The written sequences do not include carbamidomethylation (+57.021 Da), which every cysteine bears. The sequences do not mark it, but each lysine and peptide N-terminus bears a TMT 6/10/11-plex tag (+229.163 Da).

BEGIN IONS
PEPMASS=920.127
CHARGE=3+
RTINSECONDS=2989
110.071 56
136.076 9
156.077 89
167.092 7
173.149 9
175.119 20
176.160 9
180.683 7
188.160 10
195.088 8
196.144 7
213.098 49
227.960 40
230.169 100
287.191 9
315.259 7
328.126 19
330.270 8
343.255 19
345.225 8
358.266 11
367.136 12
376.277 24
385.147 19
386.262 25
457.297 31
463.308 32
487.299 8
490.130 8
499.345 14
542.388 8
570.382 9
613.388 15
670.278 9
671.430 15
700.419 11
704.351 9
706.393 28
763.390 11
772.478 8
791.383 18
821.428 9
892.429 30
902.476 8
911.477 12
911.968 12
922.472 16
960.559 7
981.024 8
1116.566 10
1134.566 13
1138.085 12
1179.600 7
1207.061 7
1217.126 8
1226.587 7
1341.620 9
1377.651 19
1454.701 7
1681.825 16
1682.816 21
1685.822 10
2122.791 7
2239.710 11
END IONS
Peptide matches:
#1 LNITTTSNGNNDKEQADVGN[Deamidated]GH | almost certain
Theoretical neutral mass: 2757.3571 Da
Intensity explained: 45%
Bonds covered: 13 of 21
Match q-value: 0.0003
From protein: Jabba, isoform B (Jabba, Q7K1Q6)
Protein positions: 299-320
Observed mass: 2757.359 Da
Order not shown by the fragments: T6-S7, N8-E14, A16-D17
Explained peaks: 230.17 -> cleaved tag; 156.08 -> y1; 110.07 -> imm. H; 213.10 -> y2; 457.30 -> b2; 385.15 -> y4; 328.13 -> y3; 343.26 -> b1; 671.43 -> b4; 1138.09 -> b17²⁺; 367.14 -> y4-H2O; 670.28 -> y7; 570.38 -> b3; 542.39 -> a3; 772.48 -> b5; 981.02 -> b14²⁺; 195.09 -> y2-H2O; 960.56 -> b7; 315.26 -> a1

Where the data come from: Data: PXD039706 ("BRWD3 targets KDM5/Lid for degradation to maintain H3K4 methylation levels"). The sample was taken from Drosophila melanogaster. 18-24 h embryos lysed in NP40 buffer; anti-HA magnetic bead IP; methanol/chloroform precipitation, trypsin digestion, TMT10plex labelling, pooled; MudPIT (C18/SCX) nanoLC-MS/MS with data-dependent HCD on Orbitrap. The sample: material: embryos; time: 18-24 h after egg laying; extract: anti-HA immunoprecipitation; mixed conditions: BRWD3-HA IP and Oregon-R control IP, 3 replicates each. Proteolysis was carried out with trypsin. The peptide ions were fragmented by HCD; the mass spectrometer was Orbitrap Fusion.